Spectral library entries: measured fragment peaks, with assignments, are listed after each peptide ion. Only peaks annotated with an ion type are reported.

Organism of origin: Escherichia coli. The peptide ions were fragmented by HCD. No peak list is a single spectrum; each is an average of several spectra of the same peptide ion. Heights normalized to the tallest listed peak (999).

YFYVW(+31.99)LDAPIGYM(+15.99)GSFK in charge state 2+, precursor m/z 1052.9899
120.0809 | 209 = imm(F)
136.0757 | 668 = imm(Y)
283.1433 | 640 = a2
311.1389 | 999 = b2
474.2010 | 580 = b3
521.2700 | 187 = y5-CH4SO
805.3503 | 314 = y7
951.4913 | 370 = y9-CH4SO
1015.4919 | 765 = y9
1022.5305 | 225 = y10-CH4SO
1086.5251 | 386 = y10
1137.5587 | 210 = y11-CH4SO
1201.5547 | 430 = y11
1314.6493 | 188 = y12
Estimated confidence: near certain

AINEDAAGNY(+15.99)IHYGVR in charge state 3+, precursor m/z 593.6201
110.0699 | 79 = imm(H)
136.0743 | 60 = imm(Y)
157.1316 | 999 = a2
159.0744 | 56 = internal DA-CO
175.1169 | 207 = y1
185.1263 | 245 = b2
187.0693 | 85 = internal DA
216.0956 | 132 = internal NE-CO
226.0796 | 117 = internal NE-H2O
228.1316 | 64 = internal IN
244.0900 | 281 = internal NE
299.1680 | 127 = b3
331.2055 | 226 = y3
359.1159 | 192 = internal NED
430.1530 | 97 = internal NEDA
462.2368 | 48 = y7(2+)
494.2666 | 146 = y4
547.7666 | 212 = y9(2+)
583.2868 | 245 = y10(2+)
618.8024 | 189 = y11(2+)
631.3256 | 304 = y5
676.3175 | 273 = y12(2+)
744.4057 | 175 = y6
789.3446 | 106 = y14-NH3(2+)
797.8594 | 178 = y14(2+)
798.3599 | 213 = y14(2+) isotope
923.4617 | 164 = y7
1037.5020 | 85 = y8
1094.5225 | 354 = y9
1165.5586 | 194 = y10
1351.6215 | 79 = y12
Estimated confidence: near certain